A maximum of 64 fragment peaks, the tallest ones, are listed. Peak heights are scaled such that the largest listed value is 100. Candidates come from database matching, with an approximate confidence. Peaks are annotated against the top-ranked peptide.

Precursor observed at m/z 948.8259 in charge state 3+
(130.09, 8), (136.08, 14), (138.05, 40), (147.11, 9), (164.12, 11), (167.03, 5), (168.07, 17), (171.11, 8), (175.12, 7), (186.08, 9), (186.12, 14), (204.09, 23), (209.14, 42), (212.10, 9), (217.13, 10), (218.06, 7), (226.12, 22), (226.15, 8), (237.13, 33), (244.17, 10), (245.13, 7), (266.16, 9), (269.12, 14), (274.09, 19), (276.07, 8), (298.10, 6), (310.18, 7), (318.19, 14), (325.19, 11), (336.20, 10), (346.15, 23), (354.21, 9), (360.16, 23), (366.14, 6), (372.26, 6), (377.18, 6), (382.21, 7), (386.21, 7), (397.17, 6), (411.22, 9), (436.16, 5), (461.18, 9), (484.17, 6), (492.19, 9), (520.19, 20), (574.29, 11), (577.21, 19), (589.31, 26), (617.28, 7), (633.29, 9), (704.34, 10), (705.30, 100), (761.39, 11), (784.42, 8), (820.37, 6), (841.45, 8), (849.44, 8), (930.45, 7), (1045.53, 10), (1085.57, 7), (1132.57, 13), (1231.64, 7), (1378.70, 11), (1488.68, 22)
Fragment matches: 147.11 = y1, 310.18 = y2, 411.22 = y3, 574.29 = y4, 784.42 = y6, 841.45 = y7, 1045.53 = y9, 1132.57 = y10, 1231.64 = y11, 1378.70 = y12, 237.13 = b2, 336.20 = b3, 633.29 = b5, 761.39 = b6, 1085.57 = b9, 130.09 = y1-NH3, 318.19 = b3-H2O, 209.14 = a2, 269.12 = int(PNG), 325.19 = int(PQV), 354.21 = int(KPQ), 382.21 = int(PNGI), 397.17 = int(VC[Carbamidomethyl]H), 136.08 = Y immonium
Likeliest peptide: HVVC[Carbamidomethyl]HKPQVPNGIFVSGFGPLYTYK - 99%
Mods: carbamidomethylation on C4; Elemental formula: C134H198N34O33S; Precursor error: -0.8 ppm; Intensity explained: 33%; Backbone bonds with an ion: 15 of 24; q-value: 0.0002; Protein match: Complement component 4 binding protein alpha (C4BPA, A0A3Q2HVB6); Position in protein: 354-378; Order not fixed by the main ion series: H1-V2, C4-H5, P7-V9, P10-I13, G17-F18, P20-L21

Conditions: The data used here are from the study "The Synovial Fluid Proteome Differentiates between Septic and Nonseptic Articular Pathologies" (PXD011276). The biological material was derived from Equus caballus. Sample conditions: material: synovial fluid; health: osteochondrosis; extract: ProteoMiner low-abundance protein enrichment, on-bead tryptic digest. Cleavage enzyme: trypsin. Which instrument? Q Exactive.